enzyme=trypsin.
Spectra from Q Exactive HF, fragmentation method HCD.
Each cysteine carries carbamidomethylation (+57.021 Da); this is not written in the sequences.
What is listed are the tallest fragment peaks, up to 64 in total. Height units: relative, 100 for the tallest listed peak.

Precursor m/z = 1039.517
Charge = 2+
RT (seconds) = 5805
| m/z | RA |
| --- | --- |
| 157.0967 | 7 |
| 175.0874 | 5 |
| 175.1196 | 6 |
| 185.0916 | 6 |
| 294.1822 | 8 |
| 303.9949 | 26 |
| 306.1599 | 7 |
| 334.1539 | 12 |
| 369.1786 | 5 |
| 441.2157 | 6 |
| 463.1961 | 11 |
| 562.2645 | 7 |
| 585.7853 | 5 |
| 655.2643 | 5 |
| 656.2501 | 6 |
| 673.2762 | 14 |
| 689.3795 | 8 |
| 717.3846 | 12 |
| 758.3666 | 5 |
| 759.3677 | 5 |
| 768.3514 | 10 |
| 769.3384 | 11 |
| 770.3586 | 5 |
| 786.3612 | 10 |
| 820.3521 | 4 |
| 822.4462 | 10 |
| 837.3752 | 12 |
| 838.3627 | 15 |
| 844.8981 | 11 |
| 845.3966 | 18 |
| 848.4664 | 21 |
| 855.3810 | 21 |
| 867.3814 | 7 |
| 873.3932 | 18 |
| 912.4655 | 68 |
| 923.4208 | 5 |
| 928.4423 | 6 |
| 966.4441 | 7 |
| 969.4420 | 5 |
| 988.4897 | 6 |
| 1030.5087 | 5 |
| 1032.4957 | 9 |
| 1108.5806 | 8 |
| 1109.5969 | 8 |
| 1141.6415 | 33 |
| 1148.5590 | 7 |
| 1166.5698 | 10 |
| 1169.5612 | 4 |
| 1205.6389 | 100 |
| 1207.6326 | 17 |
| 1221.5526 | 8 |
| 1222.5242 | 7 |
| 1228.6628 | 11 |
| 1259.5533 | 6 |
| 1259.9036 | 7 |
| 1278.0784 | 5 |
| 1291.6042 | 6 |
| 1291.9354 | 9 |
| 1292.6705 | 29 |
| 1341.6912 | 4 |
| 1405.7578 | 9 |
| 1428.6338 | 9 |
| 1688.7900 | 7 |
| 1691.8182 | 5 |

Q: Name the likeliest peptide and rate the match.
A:
* SPTTGNDLSPPVPFNLM(+15.99)FK - high

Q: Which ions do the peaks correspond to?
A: {"y2": 294.1822, "y3": 441.2157, "y7": 912.4655, "y9": 1108.5806, "y10": 1205.6389, "y11": 1292.6705, "y12": 1405.7578, "b2": 185.0916, "b7": 673.2762, "b8": 786.3612, "b9": 873.3932, "b12": 1166.5698, "y7-CH4SO": 848.4664, "y10-CH4SO": 1141.6415, "y11-CH4SO": 1228.6628, "b4-H2O": 369.1786, "b7-H2O": 655.2643, "b7-NH3": 656.2501, "b8-H2O": 768.3514, "b8-NH3": 769.3384, "b9-H2O": 855.3810, "b12-H2O": 1148.5590, "a2": 157.0967, "a8": 758.3666, "a9": 845.3966, "p-H2O 2+": 1030.5087}
Probable second peptide in the scan: FWEVISDEHGIDPTGTYHGDSDLQLER (3+, m/z 1039.48): y1 175.1196, b2 334.1539, b3 463.1961, b4 562.2645, y9 1032.4957, b12 1428.6338, y15 1688.7900